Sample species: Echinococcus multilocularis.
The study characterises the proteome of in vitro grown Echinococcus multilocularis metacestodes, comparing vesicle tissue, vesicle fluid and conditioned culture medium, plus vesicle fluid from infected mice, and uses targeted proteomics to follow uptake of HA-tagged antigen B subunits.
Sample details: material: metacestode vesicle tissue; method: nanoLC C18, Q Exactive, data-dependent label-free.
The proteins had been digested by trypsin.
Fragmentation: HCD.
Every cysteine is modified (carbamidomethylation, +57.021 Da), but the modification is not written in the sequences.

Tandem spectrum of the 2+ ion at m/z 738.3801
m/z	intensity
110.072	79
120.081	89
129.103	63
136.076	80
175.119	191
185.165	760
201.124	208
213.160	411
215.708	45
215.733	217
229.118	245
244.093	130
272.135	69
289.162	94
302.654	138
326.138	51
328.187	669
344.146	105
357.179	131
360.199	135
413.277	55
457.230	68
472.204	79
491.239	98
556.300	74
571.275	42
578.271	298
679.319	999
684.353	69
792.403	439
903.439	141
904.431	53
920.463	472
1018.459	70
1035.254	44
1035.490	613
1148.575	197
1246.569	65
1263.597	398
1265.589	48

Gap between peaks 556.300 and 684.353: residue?
Here the gap is 128.053, a match for glutamine (Q) with its residue mass of 128.059.

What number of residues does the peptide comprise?
Peptide length = 13 residues.

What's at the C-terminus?
It is arginine (R).

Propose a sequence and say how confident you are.
1. VLDLDQITSMANR (0.99)

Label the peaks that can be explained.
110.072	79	unassigned
120.081	89	unassigned
129.103	63	unassigned
136.076	80	unassigned
175.119	191	y1
185.165	760	a2
201.124	208	int LD-CO
213.160	411	b2
215.708	45	unassigned
215.733	217	unassigned
229.118	245	int LD
244.093	130	int DQ
272.135	69	y2-NH3
289.162	94	y2
302.654	138	unassigned
326.138	51	unassigned
328.187	669	b3
344.146	105	int DLD
357.179	131	int LDQ
360.199	135	y3
413.277	55	unassigned
457.230	68	int LDLD
472.204	79	int DLDQ
491.239	98	y4
556.300	74	b5
571.275	42	unassigned
578.271	298	y5
679.319	999	y6
684.353	69	b6
792.403	439	y7
903.439	141	y8-NH3
904.431	53	unassigned
920.463	472	y8
1018.459	70	y9-NH3
1035.254	44	unassigned
1035.490	613	y9
1148.575	197	y10
1246.569	65	y11-NH3
1263.597	398	y11
1265.589	48	unassigned